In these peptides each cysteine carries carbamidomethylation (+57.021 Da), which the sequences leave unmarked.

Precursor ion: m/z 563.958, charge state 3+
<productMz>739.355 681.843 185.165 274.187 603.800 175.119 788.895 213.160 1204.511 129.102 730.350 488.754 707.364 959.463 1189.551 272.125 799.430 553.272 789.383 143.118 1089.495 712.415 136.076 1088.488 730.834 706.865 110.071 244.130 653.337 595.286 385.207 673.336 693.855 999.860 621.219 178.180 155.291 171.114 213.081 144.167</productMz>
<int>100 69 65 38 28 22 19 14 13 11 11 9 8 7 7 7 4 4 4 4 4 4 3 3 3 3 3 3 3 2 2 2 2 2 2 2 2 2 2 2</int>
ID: LVDGVTECSGRLEVR (99%)
Modified residues: only the fixed ones
Molecular formula: C69H120N22O25S
Explained intensity: 84%
Backbone bonds with an ion: 9 of 14
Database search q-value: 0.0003
Protein match: Scavenger receptor cysteine-rich type 1 protein M130 (CD163, Q86VB7)
Location: 268-282
Taxon: Homo sapiens
Measured neutral mass: 1688.852 Da
Order not fixed by the main ion series: C8-E13
Peak identities: {"y(1)": 175.12, "a(2)": 185.17, "b(2)": 213.16, "int VDG": 272.13, "y(2)": 274.19, "b(4)": 385.21, "y(8)^2": 488.75, "y(9)^2": 553.27, "y(10)-NH3^2": 595.29, "y(10)^2": 603.80, "y(11)^2": 653.34, "y(12)-NH3^2": 673.34, "y(12)^2": 681.84, "y(6)-NH3": 712.42, "y(13)-H2O^2": 730.35, "y(13)-NH3^2": 730.83, "y(13)^2": 739.36, "y(14)^2": 788.90, "y(8)-NH3": 959.46, "y(10)-NH3": 1189.55}

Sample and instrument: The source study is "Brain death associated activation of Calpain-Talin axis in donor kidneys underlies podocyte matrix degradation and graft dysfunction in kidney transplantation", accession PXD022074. Species sampled: Homo sapiens. Recorded for this sample: run type: fraction series; material: kidney cortex biopsy, pooled; fraction: gel slice 06. The enzyme used for digestion was trypsin. Instrument for these spectra: Q Exactive HF.